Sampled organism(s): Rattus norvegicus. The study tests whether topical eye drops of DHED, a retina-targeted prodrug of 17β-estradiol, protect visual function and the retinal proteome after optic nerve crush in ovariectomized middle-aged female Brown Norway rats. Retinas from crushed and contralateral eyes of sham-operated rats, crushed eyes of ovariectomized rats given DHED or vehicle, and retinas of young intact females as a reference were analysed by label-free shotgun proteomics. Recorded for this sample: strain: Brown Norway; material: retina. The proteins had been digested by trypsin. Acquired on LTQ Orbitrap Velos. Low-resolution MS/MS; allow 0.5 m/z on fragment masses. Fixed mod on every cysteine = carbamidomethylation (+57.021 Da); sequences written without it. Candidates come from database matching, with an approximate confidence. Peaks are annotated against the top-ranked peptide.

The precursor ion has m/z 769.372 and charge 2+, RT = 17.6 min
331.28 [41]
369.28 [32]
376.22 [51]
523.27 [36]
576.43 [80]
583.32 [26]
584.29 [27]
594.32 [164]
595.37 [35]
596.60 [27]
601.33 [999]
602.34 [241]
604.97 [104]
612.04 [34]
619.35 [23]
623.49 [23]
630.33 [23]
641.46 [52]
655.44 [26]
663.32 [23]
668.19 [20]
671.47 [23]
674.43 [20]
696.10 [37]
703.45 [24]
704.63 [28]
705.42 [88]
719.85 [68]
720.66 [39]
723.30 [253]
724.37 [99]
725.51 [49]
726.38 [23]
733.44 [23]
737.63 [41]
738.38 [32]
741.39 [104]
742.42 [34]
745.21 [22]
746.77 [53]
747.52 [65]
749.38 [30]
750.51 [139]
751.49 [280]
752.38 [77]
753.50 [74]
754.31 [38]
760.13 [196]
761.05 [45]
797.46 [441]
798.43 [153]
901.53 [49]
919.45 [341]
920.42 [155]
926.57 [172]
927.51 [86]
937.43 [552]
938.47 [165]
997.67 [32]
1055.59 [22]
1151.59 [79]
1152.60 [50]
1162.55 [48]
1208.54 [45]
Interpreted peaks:
* 376.22 = y3
* 601.33 = y6
* 797.46 = y8
* 926.57 = y9
* 997.67 = y10
* 1151.59 = y12
* 576.43 = y12++
* 1208.54 = y13
* 604.97 = y13++
* 655.44 = y14++
* 741.39 = b10
* 937.43 = b12
* 1162.55 = b15
* 583.32 = y6-H2O
* 369.28 = b6-H2O
* 523.27 = b8-H2O
* 594.32 = b9-H2O
* 723.30 = b10-H2O
* 919.45 = b12-H2O
* 595.37 = b9-H2O isotope
* 602.34 = y6 isotope
* 724.37 = b10-H2O isotope
* 742.42 = b10 isotope
* 798.43 = y8 isotope
* 920.42 = b12-H2O isotope
* 927.51 = y9 isotope
* 938.47 = b12 isotope
* 1152.60 = y12 isotope
Rank 1: GGGGTGPGAEPVPGASNR
Chance of being right: 90%
Other possibilities: n/a
Modifications: none
Formula: C62H100N22O24
Theoretical neutral mass: 1536.7281 Da
Share of listed intensity explained: 71%
Cleavages seen: 8 of 17
Protein match: Protein unc-119 homolog A (Unc119, Q62885)